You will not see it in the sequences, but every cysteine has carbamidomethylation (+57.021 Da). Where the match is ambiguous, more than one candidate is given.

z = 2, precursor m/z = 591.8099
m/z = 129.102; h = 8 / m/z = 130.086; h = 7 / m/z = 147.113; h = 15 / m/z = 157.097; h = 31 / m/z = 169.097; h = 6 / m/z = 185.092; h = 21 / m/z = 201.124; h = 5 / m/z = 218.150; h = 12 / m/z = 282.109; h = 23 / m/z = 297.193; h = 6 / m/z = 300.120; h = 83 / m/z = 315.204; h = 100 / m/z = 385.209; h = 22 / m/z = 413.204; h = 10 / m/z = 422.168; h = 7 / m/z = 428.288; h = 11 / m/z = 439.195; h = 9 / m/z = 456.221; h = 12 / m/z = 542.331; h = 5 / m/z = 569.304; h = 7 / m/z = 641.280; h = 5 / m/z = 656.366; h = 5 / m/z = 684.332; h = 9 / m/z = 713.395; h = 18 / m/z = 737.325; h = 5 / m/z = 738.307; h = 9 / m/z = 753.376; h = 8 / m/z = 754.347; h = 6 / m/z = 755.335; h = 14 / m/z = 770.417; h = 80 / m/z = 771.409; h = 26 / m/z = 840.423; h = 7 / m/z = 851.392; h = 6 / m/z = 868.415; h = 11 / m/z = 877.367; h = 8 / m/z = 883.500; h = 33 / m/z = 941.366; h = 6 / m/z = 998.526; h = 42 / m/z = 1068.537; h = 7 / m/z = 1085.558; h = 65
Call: PSDLGGNNLPAK
P(correct): 0.99
Modifications: none
Calculated mass: 1181.6041 Da
Precursor mass error: +1.0 ppm
Bond coverage: 11 of 11
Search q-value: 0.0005
Taxon: Mycobacterium tuberculosis
Stretches of unproven order: none
Peaks accounted for: 129.102 y1-H2O | 130.086 y1-NH3 | 147.113 y1 | 157.097 a2 | 169.097 PA internal | 185.092 b2 | 201.124 y2-NH3 | 218.150 y2 | 282.109 b3-H2O | 297.193 y3-H2O | 300.120 b3 | 315.204 y3 | 385.209 a4 | 413.204 b4 | 428.288 y4 | 542.331 y5 | 656.366 y6 | 713.395 y7 | 737.325 b8-H2O | 738.307 b8-NH3 | 755.335 b8 | 770.417 y8 | 840.423 a9 | 851.392 b9-NH3 | 868.415 b9 | 883.500 y9 | 998.526 y10 | 1068.537 y11-NH3 | 1085.558 y11

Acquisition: Species of origin: Mycobacterium tuberculosis H37Rv. Proteins were digested with trypsin. Instrument | Orbitrap Eclipse.